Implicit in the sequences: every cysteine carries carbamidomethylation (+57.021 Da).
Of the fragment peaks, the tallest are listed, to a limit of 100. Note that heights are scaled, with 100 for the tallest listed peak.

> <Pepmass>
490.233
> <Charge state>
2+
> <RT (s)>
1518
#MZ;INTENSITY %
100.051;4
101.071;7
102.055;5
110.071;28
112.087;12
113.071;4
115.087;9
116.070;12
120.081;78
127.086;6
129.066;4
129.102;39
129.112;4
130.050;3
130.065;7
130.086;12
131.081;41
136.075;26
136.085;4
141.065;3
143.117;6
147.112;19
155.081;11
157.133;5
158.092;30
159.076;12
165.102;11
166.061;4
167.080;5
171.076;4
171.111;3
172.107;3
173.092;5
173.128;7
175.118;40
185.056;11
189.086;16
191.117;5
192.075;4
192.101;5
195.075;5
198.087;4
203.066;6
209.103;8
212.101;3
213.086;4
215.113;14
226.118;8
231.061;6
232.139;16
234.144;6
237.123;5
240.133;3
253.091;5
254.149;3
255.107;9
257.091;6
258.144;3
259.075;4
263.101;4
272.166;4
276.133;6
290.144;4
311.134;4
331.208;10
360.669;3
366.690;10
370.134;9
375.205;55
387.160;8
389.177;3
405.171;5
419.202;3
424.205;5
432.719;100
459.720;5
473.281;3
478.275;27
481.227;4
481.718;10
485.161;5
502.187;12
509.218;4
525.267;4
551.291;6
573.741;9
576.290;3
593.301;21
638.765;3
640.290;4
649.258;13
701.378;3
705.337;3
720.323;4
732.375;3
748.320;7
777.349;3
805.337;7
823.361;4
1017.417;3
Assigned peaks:
- 175.12: y1 +R
- 232.14: y2 +G
- 331.21: y3 +V
- 478.28: y4 +F
- 593.30: y5 +D
- 375.21: y6^2 +R
- 432.72: y7^2 +D
- 231.06: b2 +DD
- 387.16: b3 +R
- 502.19: b4 +D
- 649.26: b5 +F
- 748.32: b6 +V
- 805.34: b7 +G
- 158.09: y1-NH3
- 215.11: y2-NH3
- 732.38: y6-NH3
- 366.69: y6-NH3^2
- 424.21: y7-NH3^2
- 370.13: b3-NH3
- 485.16: b4-NH3
- 203.07: a2
- 777.35: a7
- 481.23: p-H2O^2
- 481.72: p-NH3^2
- 263.10: int. DF
- 419.20: int. RDF
- 112.09: imm. R-NH3
- 120.08: imm. F
- 129.11: imm. R
Suggested sequence: DDRDFVGR [99%]
Modifications: none
Elemental formula: C40H62N14O15
Calculated monoisotopic mass: 978.4519 Da
Bonds covered: 7 of 7
Neutral mass: 978.451 Da

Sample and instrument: Peptides were produced with trypsin as the protease. Fragmentation by HCD; spectra measured on Q Exactive.